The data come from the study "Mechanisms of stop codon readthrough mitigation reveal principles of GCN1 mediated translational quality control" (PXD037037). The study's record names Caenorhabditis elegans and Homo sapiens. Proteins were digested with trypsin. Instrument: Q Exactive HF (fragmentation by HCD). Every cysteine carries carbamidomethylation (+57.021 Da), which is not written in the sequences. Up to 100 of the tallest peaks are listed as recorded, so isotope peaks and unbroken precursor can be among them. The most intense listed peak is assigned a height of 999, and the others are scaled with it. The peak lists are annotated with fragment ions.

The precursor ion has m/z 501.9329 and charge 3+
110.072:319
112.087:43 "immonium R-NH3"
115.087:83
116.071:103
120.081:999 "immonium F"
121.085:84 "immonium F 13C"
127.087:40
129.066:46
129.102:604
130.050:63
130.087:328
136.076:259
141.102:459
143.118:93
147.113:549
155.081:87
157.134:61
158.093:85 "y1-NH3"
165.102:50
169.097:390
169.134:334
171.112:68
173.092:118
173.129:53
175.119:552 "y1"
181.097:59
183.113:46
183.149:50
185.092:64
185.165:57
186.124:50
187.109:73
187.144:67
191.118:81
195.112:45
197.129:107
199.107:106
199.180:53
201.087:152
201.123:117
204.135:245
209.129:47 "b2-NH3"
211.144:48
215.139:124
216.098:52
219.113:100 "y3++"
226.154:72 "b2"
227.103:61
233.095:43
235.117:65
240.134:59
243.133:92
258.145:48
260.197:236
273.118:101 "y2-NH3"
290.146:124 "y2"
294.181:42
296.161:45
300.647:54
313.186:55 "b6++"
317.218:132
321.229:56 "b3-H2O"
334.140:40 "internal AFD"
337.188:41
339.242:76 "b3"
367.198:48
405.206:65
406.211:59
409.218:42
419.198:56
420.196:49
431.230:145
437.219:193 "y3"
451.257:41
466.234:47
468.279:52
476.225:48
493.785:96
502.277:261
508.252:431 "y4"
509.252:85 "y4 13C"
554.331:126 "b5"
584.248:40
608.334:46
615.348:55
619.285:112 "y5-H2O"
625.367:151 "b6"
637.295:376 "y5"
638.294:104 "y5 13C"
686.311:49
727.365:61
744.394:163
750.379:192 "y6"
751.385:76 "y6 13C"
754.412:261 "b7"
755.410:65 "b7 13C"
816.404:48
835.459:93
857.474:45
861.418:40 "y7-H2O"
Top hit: KPLSQAELEAFDR (very strong, 99%)
Elemental formula: C66H106N18O22
Theoretical neutral mass: 1502.7729 Da
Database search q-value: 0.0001
Measured neutral mass: 1502.777 Da
Stretches of unproven order: K1-P2, S4-Q5